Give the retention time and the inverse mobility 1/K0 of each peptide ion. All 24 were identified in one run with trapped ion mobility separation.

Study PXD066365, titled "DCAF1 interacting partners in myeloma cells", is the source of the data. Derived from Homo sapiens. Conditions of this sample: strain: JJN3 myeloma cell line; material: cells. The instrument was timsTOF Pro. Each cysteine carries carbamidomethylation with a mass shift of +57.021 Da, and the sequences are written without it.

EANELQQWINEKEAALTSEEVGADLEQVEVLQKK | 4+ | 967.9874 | 107.1 min | 1.119
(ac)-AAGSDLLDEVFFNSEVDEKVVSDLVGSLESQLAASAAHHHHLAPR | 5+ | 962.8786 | 118.8 min | 1.128
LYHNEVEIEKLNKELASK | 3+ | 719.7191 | 61.0 min | 0.943
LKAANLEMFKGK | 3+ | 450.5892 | 49.7 min | 0.775
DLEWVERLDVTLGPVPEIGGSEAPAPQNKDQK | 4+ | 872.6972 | 104.5 min | 1.085
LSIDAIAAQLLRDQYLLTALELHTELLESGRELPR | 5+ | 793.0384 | 116.7 min | 0.994
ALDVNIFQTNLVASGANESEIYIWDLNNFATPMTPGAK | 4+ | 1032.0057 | 116.7 min | 1.167
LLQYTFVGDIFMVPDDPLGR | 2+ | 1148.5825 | 114.6 min | 1.258
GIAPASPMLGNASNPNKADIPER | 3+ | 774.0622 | 66.4 min | 0.904
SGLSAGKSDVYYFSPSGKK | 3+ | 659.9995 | 54.4 min | 0.906
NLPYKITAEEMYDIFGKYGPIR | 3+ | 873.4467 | 104.0 min | 1.040
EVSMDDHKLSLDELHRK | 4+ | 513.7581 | 52.4 min | 0.795
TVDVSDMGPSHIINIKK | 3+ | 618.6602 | 67.9 min | 0.836
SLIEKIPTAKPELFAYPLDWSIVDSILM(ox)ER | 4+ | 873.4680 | 114.4 min | 1.080
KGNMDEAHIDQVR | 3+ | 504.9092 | 35.5 min | 0.825
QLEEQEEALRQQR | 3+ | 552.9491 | 42.4 min | 0.806
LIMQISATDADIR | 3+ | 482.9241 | 47.8 min | 0.765
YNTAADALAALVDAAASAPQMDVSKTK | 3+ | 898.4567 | 109.8 min | 0.979
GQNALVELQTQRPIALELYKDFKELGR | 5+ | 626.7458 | 102.5 min | 0.887
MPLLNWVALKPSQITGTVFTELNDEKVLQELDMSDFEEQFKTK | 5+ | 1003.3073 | 116.2 min | 1.179
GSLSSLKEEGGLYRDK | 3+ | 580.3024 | 48.8 min | 0.868
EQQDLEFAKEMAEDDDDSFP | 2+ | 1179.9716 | 96.4 min | 1.208
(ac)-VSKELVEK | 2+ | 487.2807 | 60.6 min | 0.842
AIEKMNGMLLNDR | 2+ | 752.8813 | 58.9 min | 1.007